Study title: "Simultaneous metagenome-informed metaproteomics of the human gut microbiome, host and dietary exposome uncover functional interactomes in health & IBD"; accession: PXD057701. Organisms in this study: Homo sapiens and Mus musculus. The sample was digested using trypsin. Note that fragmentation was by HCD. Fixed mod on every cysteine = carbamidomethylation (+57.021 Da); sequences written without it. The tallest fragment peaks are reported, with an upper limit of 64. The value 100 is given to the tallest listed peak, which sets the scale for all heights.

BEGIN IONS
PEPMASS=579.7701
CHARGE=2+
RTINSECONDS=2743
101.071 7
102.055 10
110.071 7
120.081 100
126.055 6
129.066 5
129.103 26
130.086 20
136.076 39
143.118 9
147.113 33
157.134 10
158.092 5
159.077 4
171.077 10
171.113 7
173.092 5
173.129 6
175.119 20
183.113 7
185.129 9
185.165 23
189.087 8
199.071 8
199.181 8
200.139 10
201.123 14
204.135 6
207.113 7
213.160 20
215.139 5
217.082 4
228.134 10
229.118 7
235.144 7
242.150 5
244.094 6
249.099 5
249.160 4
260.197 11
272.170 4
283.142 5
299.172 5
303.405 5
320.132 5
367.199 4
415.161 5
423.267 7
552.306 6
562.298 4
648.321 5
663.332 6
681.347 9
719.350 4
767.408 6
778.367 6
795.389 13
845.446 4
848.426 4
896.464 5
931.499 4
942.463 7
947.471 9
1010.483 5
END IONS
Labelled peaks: 102.06 is a1, 120.08 is Imm-F, 129.10 is y1-H2O, 130.09 is y1-NH3, 136.08 is Imm-Y, 147.11 is y1, 189.09 is a2, 199.07 is b2-H2O, 217.08 is b2, 244.09 is internal NE, 260.20 is y2, 552.31 is y4, 663.33 is y5-H2O, 681.35 is y5, 778.37 is y6-NH3, 795.39 is y6, 942.46 is y7
Best hit: ESFNEEYLK
Estimated confidence: 99%
Formula: C52H75N11O19 | Bonds covered: 6 of 8 | Protein: Acid sphingomyelinase-like phosphodiesterase 3b (Smpdl3b, P58242) | Protein positions: 253-261 | Organism: Mus musculus | Residues whose order the peaks leave open: E1-S2, E6-Y7